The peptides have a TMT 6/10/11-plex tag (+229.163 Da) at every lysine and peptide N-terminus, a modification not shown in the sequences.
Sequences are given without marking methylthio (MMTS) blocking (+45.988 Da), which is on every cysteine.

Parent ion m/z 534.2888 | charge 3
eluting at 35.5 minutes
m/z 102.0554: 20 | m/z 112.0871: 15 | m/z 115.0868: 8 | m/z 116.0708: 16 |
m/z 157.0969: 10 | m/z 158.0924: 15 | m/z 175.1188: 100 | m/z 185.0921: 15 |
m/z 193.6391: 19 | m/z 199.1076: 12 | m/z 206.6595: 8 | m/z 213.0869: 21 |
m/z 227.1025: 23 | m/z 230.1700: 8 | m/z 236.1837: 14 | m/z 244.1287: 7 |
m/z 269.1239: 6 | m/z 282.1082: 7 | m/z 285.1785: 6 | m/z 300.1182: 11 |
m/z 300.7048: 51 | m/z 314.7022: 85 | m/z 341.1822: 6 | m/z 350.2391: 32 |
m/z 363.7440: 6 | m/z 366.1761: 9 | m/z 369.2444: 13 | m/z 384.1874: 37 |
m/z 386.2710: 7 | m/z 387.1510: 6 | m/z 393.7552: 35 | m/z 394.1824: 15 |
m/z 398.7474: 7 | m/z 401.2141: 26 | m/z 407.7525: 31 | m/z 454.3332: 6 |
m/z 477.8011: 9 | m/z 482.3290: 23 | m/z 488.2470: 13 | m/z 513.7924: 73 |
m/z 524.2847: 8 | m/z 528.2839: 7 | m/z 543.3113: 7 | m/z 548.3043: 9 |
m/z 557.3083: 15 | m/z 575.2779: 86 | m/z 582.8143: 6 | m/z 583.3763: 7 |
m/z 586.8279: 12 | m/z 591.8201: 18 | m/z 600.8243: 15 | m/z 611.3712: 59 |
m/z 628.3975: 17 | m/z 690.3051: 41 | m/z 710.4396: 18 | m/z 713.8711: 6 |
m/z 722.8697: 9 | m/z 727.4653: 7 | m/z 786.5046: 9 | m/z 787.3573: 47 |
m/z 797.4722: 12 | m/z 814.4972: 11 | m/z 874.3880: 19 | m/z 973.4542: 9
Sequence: RLEVSPDSSPER [99%]
Modified residues: only the fixed ones
Calculated mass: 1599.8419 Da
Backbone bonds with an ion: 9 of 11
From protein: Plakophilin-2 (PKP2, A0A5F9CBV1)
Precursor neutral mass: 1599.845 Da
Order not fixed by the main ion series: L2-E3, P10-E11
Peak labels: y1 at 175.1188, y5 at 575.2779, b3^2 at 314.7022, b7^2 at 513.7924, b3-17 at 611.3712, y7 at 787.3573, y6 at 690.3051, y3-17 at 384.1874, b5^2 at 407.7525, y3 at 401.2141, internal PE at 227.1025, b2-17 at 482.3290, internal PD at 213.0869, imm. E at 102.0554, y8 at 874.3880, b1^2 at 193.6391, b9-18^2 at 591.8201, b4-17 at 710.4396, b3 at 628.3975, b8^2 at 557.3083, y7^2 at 394.1824, y1-17 at 158.0924, imm. R-17 at 112.0871, b9^2 at 600.8243, internal SP at 185.0921, y4 at 488.2470, internal PE-28 at 199.1076, b5-17 at 797.4722, internal SPD at 300.1182, b5 at 814.4972, internal SP-28 at 157.0969, y9 at 973.4542, a5 at 786.5046, b8-18^2 at 548.3043, whole tag at 230.1700, b1 at 386.2710, p-18^3 at 528.2839, b5-18^2 at 398.7474, internal SPD-18 at 282.1082, b4 at 727.4653, b11^2 at 713.8711, internal SPDS at 387.1510

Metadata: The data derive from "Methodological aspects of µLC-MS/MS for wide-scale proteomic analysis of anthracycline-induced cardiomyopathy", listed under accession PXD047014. Species: Oryctolagus cuniculus. Experimental condition: strain: New Zealand White; material: left ventricular myocardium; tmt channels: daunorubicin-treated and saline control, 3 animals each. Digestion protease: trypsin. Instrument and fragmentation method: Q Exactive, HCD.